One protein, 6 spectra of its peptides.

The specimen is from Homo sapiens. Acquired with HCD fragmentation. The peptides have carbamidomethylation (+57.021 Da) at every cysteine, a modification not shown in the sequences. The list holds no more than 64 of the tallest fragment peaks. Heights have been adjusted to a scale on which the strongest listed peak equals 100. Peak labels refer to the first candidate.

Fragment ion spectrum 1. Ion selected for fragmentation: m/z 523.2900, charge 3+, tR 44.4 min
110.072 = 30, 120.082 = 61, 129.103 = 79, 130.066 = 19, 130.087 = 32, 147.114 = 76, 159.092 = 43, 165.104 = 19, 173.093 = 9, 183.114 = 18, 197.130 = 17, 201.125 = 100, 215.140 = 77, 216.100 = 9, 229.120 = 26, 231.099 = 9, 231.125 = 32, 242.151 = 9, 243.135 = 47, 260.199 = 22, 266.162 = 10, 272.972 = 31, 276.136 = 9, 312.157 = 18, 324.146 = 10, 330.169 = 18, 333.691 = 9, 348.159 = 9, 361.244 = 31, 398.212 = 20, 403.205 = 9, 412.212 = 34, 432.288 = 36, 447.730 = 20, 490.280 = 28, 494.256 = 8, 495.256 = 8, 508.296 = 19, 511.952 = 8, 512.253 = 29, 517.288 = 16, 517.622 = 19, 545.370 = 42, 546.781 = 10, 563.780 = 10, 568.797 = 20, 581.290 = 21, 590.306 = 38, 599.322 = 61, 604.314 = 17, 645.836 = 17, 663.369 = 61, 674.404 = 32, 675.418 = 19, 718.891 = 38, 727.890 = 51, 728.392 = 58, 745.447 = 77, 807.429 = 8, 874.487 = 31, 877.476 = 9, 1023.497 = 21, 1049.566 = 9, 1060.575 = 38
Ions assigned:
m/z 147.114: y1+ +K
m/z 260.199: y2+ +L
m/z 361.244: y3+ +T
m/z 432.288: y4+ +A
m/z 545.370: y5+ +L
m/z 745.447: y7+ +AE
m/z 874.487: y8+ +E
m/z 1060.575: y9+ +W
m/z 599.322: y10++ +H
m/z 663.369: y11++ +K
m/z 243.135: b2+ +(ac)-IS
m/z 508.296: b4+ +KH
m/z 412.212: b6++ +WE
m/z 447.730: b7++ +A
m/z 1023.497: b8+ +E
m/z 512.253: b8++
m/z 568.797: b9++ +L
m/z 604.314: b10++ +A
m/z 129.103: y1-H2O+
m/z 130.087: y1-NH3+
m/z 490.280: b4-H2O+
m/z 403.205: b6-H2O++
m/z 645.836: b11-H2O++
m/z 215.140: a2+
m/z 517.288: prec-H2O+++
m/z 173.093: int. AT
m/z 266.162: int. KH
m/z 324.146: int. HW
m/z 581.290: int. KHWE
m/z 110.072: H immonium
m/z 159.092: W immonium
m/z 517.622: prec-H2O+++ M+1
Possible identities:
#1 (ac)-ISKHWEAELATLK (secure)

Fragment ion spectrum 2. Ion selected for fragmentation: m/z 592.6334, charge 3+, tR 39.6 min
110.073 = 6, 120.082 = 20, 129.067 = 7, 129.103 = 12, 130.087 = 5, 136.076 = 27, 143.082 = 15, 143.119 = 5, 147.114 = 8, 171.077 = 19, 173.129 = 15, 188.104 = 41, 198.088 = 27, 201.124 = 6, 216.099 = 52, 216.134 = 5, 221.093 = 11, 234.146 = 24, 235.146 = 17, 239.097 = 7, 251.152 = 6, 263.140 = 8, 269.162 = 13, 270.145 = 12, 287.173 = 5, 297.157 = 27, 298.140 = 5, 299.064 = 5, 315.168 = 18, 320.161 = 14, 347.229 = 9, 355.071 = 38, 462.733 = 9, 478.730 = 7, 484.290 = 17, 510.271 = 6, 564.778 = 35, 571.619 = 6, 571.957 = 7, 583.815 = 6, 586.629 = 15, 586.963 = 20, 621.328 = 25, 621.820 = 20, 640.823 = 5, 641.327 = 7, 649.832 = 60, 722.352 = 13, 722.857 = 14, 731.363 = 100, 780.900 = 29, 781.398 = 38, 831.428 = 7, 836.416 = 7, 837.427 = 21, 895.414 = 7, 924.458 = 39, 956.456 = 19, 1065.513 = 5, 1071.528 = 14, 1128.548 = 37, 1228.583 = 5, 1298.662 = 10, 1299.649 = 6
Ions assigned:
m/z 147.114: y1+ +K
m/z 234.146: y2+ +S
m/z 347.229: y3+ +L
m/z 484.290: y4+ +H
m/z 837.427: y7+ +SEH
m/z 924.458: y8+ +S
m/z 462.733: y8++
m/z 1071.528: y9+ +F
m/z 1128.548: y10+ +G
m/z 564.778: y10++
m/z 1298.662: y12+ +GL
m/z 649.832: y12++
m/z 731.363: y13++ +Y
m/z 780.900: y14++ +V
m/z 831.428: y15++ +T
m/z 216.099: b2+ +NT
m/z 315.168: b3+ +V
m/z 129.103: y1-H2O+
m/z 130.087: y1-NH3+
m/z 216.134: y2-H2O+
m/z 640.823: y12-H2O++
m/z 722.352: y13-H2O++
m/z 722.857: y13-NH3++
m/z 198.088: b2-H2O+
m/z 297.157: b3-H2O+
m/z 298.140: b3-NH3+
m/z 188.104: a2+
m/z 287.173: a3+
m/z 586.629: prec-H2O+++
m/z 173.129: int. TV-CO
m/z 201.124: int. TV
m/z 221.093: int. YG
m/z 235.146: int. VY-CO
m/z 251.152: int. HL
m/z 263.140: int. VY
m/z 320.161: int. VYG
m/z 110.073: H immonium
m/z 120.082: F immonium
m/z 136.076: Y immonium
m/z 586.963: prec-H2O+++ M+1
m/z 641.327: y12-H2O++ M+1
m/z 781.398: y14++ M+1
Possible identities:
#1 NTVYGLGFSSEHHLSK (secure)

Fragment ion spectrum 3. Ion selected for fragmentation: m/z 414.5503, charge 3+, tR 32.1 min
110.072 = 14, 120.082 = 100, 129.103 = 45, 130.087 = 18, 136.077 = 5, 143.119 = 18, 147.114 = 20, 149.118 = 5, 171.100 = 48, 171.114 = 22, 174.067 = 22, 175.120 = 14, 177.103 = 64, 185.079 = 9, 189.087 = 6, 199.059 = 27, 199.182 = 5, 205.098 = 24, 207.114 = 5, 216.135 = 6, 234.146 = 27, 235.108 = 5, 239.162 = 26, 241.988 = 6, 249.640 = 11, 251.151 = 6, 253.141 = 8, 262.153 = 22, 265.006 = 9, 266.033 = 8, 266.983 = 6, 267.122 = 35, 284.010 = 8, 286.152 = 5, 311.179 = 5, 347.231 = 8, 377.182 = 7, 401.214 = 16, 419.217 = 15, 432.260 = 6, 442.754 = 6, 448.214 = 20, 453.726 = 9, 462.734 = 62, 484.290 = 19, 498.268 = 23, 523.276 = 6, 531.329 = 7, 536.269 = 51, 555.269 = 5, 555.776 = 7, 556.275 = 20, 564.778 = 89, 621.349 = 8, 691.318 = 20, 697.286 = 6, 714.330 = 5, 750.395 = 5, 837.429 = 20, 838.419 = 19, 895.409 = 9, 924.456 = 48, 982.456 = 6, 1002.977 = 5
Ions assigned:
m/z 147.114: y1+ +K
m/z 234.146: y2+ +S
m/z 347.231: y3+ +L
m/z 484.290: y4+ +H
m/z 621.349: y5+ +H
m/z 311.179: y5++
m/z 750.395: y6+ +E
m/z 837.429: y7+ +S
m/z 419.217: y7++
m/z 924.456: y8+ +S
m/z 462.734: y8++
m/z 536.269: y9++ +F
m/z 564.778: y10++ +G
m/z 171.114: b2+ +LG
m/z 895.409: b8+
m/z 448.214: b8++
m/z 129.103: y1-H2O+
m/z 130.087: y1-NH3+
m/z 216.135: y2-H2O+
m/z 453.726: y8-H2O++
m/z 555.776: y10-H2O++
m/z 143.119: a2+
m/z 177.103: int. GF-CO
m/z 205.098: int. GF
m/z 207.114: int. FS-CO
m/z 235.108: int. FS
m/z 251.151: int. HL
m/z 110.072: H immonium
m/z 120.082: F immonium
Possible identities:
#1 LGFSSEHHLSK (secure)

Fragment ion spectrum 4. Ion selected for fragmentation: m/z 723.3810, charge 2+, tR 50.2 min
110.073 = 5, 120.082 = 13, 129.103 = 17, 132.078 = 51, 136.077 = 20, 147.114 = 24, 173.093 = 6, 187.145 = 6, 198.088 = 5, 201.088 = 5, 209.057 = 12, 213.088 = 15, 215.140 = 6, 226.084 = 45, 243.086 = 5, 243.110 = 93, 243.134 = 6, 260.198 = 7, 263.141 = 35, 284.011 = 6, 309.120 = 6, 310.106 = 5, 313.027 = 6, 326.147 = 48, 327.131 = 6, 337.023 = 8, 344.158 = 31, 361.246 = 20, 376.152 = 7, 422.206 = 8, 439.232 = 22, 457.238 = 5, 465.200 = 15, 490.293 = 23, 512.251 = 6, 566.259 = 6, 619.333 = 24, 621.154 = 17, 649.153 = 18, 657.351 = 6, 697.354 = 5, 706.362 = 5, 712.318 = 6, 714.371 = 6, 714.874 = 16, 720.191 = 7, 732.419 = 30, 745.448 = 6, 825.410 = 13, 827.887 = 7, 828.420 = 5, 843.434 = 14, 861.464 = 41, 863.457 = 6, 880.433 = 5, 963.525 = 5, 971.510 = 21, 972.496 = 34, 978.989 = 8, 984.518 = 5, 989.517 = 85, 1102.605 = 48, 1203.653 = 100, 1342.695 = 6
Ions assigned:
m/z 147.114: y1+ +K
m/z 260.198: y2+ +L
m/z 361.246: y3+ +T
m/z 490.293: y4+ +E
m/z 619.333: y5+ +E
m/z 732.419: y6+ +L
m/z 861.464: y7+ +E
m/z 989.517: y8+ +Q
m/z 1102.605: y9+ +I
m/z 1203.653: y10+ +T
m/z 243.110: b2+ +NQ
m/z 344.158: b3+ +T
m/z 457.238: b4+ +I
m/z 129.103: y1-H2O+
m/z 971.510: y8-H2O+
m/z 972.496: y8-NH3+
m/z 657.351: y11-H2O++
m/z 226.084: b2-NH3+
m/z 326.147: b3-H2O+
m/z 327.131: b3-NH3+
m/z 439.232: b4-H2O+
m/z 714.371: prec-H2O++
m/z 714.874: prec-NH3++
m/z 187.145: int. TI-CO
m/z 215.140: int. TI
m/z 243.134: int. EL
Possible identities:
#1 NQTIQELEETLK (secure)

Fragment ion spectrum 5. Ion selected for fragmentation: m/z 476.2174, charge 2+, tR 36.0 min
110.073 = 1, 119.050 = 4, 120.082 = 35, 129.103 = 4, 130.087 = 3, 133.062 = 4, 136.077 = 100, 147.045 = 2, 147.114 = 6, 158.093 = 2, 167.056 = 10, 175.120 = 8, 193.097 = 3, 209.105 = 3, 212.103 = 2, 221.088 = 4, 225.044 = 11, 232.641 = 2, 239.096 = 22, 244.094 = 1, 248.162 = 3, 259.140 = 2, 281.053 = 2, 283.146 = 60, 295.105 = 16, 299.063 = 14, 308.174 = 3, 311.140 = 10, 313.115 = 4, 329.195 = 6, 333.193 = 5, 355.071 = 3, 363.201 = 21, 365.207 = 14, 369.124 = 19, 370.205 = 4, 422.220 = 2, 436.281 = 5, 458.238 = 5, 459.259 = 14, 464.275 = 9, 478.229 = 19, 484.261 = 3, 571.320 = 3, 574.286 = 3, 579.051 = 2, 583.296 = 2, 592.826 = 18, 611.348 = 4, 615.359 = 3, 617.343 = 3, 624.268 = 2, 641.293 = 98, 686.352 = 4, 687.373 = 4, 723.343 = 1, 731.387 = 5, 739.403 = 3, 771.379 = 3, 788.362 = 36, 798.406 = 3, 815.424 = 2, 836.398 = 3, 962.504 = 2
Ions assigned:
m/z 175.120: y1+ +R
m/z 363.201: y3+ +ST
m/z 478.229: y4+ +D
m/z 641.293: y5+ +Y
m/z 788.362: y6+ +F
m/z 311.140: b2+ +YF
m/z 158.093: y1-NH3+
m/z 259.140: y2-NH3+
m/z 624.268: y5-NH3+
m/z 283.146: a2+
m/z 120.082: F immonium
m/z 136.077: Y immonium
Possible identities:
#1 YFYDSTR (secure)

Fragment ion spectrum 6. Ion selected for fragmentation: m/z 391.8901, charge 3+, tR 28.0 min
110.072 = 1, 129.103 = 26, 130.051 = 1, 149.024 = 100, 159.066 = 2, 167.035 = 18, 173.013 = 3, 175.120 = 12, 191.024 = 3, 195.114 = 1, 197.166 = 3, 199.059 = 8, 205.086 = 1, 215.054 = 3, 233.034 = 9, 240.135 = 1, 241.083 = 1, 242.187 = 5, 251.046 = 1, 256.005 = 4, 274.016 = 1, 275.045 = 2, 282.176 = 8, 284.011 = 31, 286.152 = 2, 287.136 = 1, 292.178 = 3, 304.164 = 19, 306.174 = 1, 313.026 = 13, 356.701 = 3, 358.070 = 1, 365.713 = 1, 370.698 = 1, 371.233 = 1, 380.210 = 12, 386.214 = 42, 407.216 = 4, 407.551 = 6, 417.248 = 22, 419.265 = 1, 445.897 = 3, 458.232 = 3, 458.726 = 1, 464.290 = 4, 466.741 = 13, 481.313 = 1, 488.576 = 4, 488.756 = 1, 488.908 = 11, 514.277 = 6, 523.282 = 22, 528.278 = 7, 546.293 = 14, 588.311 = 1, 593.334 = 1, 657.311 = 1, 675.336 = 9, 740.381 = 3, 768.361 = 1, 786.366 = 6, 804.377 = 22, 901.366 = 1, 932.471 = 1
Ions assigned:
m/z 175.120: y1+ +R
m/z 304.164: y2+ +E
m/z 417.248: y3+ +I
m/z 546.293: y4+ +E
m/z 675.336: y5+ +E
m/z 804.377: y6+ +E
m/z 932.471: y7+ +K
m/z 466.741: y7++
m/z 523.282: y8++ +L
m/z 242.187: b2+ +KL
m/z 286.152: y2-H2O+
m/z 287.136: y2-NH3+
m/z 528.278: y4-H2O+
m/z 786.366: y6-H2O+
m/z 458.232: y7-NH3++
m/z 514.277: y8-H2O++
m/z 481.313: b4-H2O+
m/z 306.174: b5-NH3++
m/z 740.381: b6-NH3+
m/z 370.698: b6-NH3++
m/z 386.214: prec-NH3+++
m/z 371.233: int. LKE
Possible identities:
#1 KLKEEEIER (secure)

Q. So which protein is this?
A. Homer protein homolog 1 (HOMER1, Q86YM7).

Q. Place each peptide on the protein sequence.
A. YFYDSTR (36-42), NTVYGLGFSSEHHLSK (83-98), LGFSSEHHLSK (88-98), ISKHWEAELATLK (179-191), NQTIQELEETLK (250-261), KLKEEEIER (261-269).

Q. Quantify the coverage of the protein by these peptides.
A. Out of 354 residues, 56; that is 16%.